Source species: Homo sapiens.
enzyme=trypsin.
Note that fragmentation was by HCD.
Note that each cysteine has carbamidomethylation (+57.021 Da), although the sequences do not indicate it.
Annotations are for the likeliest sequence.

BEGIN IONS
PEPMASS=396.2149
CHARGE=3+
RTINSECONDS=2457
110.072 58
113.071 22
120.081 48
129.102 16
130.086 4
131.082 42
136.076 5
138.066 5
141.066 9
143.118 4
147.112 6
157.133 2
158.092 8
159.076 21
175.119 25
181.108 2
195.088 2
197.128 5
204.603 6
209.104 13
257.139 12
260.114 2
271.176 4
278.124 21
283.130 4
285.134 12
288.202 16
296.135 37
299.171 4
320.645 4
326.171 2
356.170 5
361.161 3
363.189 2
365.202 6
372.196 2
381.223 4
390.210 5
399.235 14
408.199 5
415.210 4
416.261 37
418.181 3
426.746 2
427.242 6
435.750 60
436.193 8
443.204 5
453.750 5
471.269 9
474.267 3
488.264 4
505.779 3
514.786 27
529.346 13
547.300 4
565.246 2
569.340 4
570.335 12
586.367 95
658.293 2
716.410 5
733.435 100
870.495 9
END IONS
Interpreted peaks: {"175.12": "y(1)", "288.20": "y(2)", "416.26": "y(3)", "529.35": "y(4)", "586.37": "y(5)", "733.44": "y(6)", "870.50": "y(7)", "435.75": "y(7) 2+", "471.27": "y(8) 2+", "514.79": "y(9) 2+", "159.08": "b(2)", "658.29": "b(7)", "158.09": "y(1)-NH3", "271.18": "y(2)-NH3", "399.24": "y(3)-NH3", "569.34": "y(5)-NH3", "716.41": "y(6)-NH3", "427.24": "y(7)-NH3 2+", "505.78": "y(9)-H2O 2+", "141.07": "b(2)-H2O", "436.19": "b(5)-H2O", "320.65": "b(7)-H2O 2+", "131.08": "a(2)", "390.21": "prec-H2O 3+", "181.11": "int(AH-CO)", "209.10": "int(AH)", "257.14": "int(HF-CO)", "278.12": "int(SAH-H2O)", "285.13": "int(HF)", "296.14": "int(SAH)", "299.17": "int(GIQ)", "356.17": "int(AHF)", "443.20": "int(SAHF)", "110.07": "H immonium", "120.08": "F immonium"}
Shortlist: {"GTSAHFGIQLR": "almost certain"}
Matched intensity: 84%
Stretches of unproven order: G1-T2